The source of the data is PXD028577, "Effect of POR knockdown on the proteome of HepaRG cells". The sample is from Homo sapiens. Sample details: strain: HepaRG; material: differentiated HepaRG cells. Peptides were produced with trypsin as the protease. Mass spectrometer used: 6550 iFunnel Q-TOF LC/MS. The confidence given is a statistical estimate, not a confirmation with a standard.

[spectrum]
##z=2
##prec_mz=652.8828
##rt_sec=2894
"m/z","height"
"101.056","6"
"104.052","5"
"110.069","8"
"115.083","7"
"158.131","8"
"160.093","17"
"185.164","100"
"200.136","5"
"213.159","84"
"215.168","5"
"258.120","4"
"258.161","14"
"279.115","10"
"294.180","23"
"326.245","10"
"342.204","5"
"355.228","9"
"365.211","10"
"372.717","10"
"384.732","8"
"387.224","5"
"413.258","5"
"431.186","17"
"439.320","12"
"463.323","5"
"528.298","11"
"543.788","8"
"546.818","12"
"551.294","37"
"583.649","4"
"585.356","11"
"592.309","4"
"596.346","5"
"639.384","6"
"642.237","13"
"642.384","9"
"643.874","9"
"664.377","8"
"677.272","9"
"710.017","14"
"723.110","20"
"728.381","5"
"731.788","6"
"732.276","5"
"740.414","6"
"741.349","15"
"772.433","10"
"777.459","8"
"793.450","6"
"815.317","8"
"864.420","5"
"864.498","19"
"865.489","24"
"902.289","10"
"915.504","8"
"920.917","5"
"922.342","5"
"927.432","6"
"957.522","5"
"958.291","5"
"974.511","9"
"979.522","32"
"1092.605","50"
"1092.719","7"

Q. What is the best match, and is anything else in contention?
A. LVLDSIIWAFK
ID confidence: 99%

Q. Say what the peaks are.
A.
y2 +FK 294.18
y4 +WA 551.29
y5 +I 664.38
y6 +I 777.46
y7 +S 864.50
y8 +D 979.52
y9 +L 1092.61
y9++ 546.82
y10++ +V 596.35
b2 +LV 213.16
b3 +L 326.25
b5 +DS 528.30
a2 185.16
precursor-H2O++ 643.87

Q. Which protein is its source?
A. Exportin-1 (XPO1, O14980), residues 873 to 883.

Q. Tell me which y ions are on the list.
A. y2, y4, y5, y6, y7, y8, y9 and y10.